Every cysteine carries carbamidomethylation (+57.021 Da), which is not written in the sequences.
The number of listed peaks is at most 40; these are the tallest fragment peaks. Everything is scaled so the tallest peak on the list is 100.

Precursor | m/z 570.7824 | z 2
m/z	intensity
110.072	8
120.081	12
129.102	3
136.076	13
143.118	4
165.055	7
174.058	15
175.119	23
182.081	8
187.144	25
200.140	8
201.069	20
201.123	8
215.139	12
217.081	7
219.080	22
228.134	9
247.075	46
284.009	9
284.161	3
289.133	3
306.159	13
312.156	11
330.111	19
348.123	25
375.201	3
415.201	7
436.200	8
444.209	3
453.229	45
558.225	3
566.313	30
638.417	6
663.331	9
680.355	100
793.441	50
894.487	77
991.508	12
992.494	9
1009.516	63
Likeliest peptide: MDTLNIFMR
Conf.: high
Molecular formula: C49H81N13O14S2
Theoretical neutral mass: 1139.5467 Da
Share of listed intensity explained: 84%
Measured neutral mass: 1139.550 Da
Peaks accounted for: y5 (680.355), y7 (894.487), y8 (1009.516), y6 (793.441), b2 (247.075), y3 (453.229), y4 (566.313), b3 (348.123), int(TL-CO) (187.144), y1 (175.119), a2 (219.080), b3-H2O (330.111), y2 (306.159), y8-H2O (991.508), immonium F (120.081), int(TL) (215.139), int(LN) (228.134), y5-NH3 (663.331), y8-NH3 (992.494), y3-NH3 (436.200), int(LN-CO) (200.140), int(DT) (217.081), int(DTLN) (444.209), b5-NH3 (558.225), y2-NH3 (289.133), int(NIF) (375.201)

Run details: The sample was taken from Homo sapiens. Acquired with HCD fragmentation.